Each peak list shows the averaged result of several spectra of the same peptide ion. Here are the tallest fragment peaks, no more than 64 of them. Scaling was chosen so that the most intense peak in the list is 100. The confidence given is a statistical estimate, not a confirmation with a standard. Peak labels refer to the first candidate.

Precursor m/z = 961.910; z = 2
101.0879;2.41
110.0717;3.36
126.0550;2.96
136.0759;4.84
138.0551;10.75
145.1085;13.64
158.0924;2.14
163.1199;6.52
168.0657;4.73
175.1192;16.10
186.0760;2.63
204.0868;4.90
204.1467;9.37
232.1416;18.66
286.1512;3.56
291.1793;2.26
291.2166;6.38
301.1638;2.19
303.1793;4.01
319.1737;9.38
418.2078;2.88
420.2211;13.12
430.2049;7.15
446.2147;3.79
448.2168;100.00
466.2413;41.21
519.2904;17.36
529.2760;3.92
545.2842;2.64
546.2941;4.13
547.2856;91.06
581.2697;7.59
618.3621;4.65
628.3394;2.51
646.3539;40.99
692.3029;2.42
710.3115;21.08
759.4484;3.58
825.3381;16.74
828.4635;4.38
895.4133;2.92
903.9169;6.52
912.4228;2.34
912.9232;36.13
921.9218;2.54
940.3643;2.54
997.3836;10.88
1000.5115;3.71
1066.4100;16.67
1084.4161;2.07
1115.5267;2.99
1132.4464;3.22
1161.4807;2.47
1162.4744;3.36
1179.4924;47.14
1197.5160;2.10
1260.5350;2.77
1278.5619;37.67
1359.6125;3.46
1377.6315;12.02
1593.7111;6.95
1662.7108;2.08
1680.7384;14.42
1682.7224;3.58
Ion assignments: y1 +R 175.1192 | y2 +Q 303.1793 | y3 +Y 466.2413 | y4 +D 581.2697 | y5 +E 710.3115 | y6 +D 825.3381 | y7 +D 940.3643 | y8 +G 997.3836 | b1 +[+144.1021]-S 232.1416 | b2 +S 319.1737 | b3 +E 448.2168 | b4 +V 547.2856 | b5 +V 646.3539 | y1-17 158.0924 | y2-17 286.1512 | y5-18 692.3029 | y9-98 1066.4100 | y10-98 1179.4924 | y11-98 1278.5619 | y12-98 1377.6315 | y14-98 1593.7111 | b2-18 301.1638 | b3-18 430.2049 | b4-18 529.2760 | b5-18 628.3394 | b7-98 828.4635 | b9-98 1000.5115 | b10-98 1115.5267 | b12-98 1359.6125 | a1 204.1467 | a2 291.1793 | a3 420.2211 | a4 519.2904 | a5 618.3621 | parent-98^2+ 912.9232 | immonium Y 136.0759 | tag ion 145.1085
Best hit: [+144.1021]-SSEVVLS[+79.9663]GDDEDYQR
Assignment confidence: confident
Modified residues: an iTRAQ 4-plex tag on the N-terminus and phosphorylation on S7
Intensity explained: 85%
Cleavages seen: 13 of 14

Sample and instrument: Sample species: Mus musculus. The technique used to fragment the peptides was HCD.